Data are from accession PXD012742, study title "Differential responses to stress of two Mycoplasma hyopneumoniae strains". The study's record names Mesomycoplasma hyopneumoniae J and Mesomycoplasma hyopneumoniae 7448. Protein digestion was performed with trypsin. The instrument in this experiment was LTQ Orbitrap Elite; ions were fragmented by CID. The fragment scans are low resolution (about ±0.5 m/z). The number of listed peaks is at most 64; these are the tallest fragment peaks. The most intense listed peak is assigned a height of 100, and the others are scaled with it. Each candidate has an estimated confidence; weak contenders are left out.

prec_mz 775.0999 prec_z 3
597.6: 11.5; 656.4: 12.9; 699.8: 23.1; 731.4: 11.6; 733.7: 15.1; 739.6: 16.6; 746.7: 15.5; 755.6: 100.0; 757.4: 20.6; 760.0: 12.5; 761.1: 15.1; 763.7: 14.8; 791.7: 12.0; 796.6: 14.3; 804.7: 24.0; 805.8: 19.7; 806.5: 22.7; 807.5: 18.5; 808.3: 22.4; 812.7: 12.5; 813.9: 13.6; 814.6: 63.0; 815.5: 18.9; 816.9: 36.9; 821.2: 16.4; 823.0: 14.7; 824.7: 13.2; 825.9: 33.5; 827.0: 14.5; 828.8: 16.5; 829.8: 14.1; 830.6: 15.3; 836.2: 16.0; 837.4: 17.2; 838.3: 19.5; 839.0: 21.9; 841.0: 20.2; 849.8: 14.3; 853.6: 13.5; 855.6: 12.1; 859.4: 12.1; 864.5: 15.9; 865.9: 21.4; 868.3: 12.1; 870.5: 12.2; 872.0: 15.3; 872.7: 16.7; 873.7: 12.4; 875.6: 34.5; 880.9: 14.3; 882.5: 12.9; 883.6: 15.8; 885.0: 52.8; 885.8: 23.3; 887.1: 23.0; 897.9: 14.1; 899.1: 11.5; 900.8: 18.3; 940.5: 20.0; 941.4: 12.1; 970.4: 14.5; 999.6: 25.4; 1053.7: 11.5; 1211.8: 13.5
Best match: LGNFGAIGPIITGINAPINDLSR
P(correct): 0.90
Competing matches: none close
Modifications: none; Formula: C104H171N29O31; Precursor error: +3.6 ppm; Matched intensity: 25%; From protein: Phosphate acetyltransferase (pta, Q4A9H9); Position in protein: 273-295; Precursor neutral mass: 2322.278 Da
Explained peaks: 755.6: b16^2+ | 814.6: y7 | 815.5: y7 isotope | 825.9: y16^2+ | 882.5: y17^2+ | 940.5: b10 | 941.4: b10 isotope | 999.6: y9 | 1053.7: b11 | 1211.8: b13